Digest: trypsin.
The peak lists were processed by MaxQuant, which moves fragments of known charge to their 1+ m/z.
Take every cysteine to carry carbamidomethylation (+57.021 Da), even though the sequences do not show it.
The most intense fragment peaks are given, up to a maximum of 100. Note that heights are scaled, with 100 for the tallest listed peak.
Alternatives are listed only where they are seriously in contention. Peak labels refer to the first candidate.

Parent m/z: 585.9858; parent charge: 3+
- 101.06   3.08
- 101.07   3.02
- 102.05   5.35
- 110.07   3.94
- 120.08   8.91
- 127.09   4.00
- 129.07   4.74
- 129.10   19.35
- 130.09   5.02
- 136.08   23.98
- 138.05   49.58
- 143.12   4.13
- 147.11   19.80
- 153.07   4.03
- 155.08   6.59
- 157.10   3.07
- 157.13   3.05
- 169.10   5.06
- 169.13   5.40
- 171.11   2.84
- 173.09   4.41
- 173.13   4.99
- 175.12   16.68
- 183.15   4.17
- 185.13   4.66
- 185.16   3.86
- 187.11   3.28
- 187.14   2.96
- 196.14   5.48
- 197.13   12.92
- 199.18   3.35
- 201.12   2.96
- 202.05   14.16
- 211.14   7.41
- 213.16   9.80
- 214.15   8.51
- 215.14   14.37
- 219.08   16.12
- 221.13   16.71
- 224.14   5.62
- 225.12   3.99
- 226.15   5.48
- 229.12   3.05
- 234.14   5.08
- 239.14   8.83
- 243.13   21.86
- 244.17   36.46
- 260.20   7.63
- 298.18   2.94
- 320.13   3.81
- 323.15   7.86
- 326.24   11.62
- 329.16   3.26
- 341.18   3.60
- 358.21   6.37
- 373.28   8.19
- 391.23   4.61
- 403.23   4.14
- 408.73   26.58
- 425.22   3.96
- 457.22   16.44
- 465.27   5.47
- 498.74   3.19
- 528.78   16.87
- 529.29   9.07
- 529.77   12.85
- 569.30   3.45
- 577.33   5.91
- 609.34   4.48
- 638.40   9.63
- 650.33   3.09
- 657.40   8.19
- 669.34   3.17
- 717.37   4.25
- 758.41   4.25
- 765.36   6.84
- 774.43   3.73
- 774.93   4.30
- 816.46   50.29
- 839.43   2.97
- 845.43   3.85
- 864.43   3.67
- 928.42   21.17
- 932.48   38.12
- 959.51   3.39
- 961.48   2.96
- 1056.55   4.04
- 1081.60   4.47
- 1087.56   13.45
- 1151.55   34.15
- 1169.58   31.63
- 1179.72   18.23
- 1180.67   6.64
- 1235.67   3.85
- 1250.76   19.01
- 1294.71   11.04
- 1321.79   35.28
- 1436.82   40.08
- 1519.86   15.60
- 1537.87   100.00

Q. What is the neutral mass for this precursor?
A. First m/z − 1.00728, then × 3: 1754.936 Da.

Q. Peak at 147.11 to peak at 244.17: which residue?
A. Gap: 97.06 | Match: proline (P) | Residue mass: 97.05

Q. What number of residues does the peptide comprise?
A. Length: 17 residues.

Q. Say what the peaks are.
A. 147.11 y1 +K, 244.17 y2 +P, 358.21 y3 +N, 1179.72 y11, 1250.76 y12 +A, 1321.79 y13 +A, 1436.82 y14 +D, 1537.87 y15 +T, 219.08 b2 +AM[+15.9949], 320.13 b3 +T, 650.33 b13 2+, 129.10 y1-H2O, 130.09 y1-NH3, 226.15 y2-H2O, 341.18 y3-NH3, 1519.86 y15-H2O, 155.08 b2-CH4SO, 1235.67 b13-CH4SO, 326.24 internal-VIL

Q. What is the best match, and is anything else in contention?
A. AM[+15.9949]TDAAGSRPVILVNPK [0.99]

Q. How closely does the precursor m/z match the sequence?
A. Taking 585.9856 as the calculated m/z, the error equals +0.4 ppm.

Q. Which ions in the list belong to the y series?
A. y1, y2, y3, y11, y12, y13, y14 and y15.

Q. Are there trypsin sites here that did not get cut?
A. None present.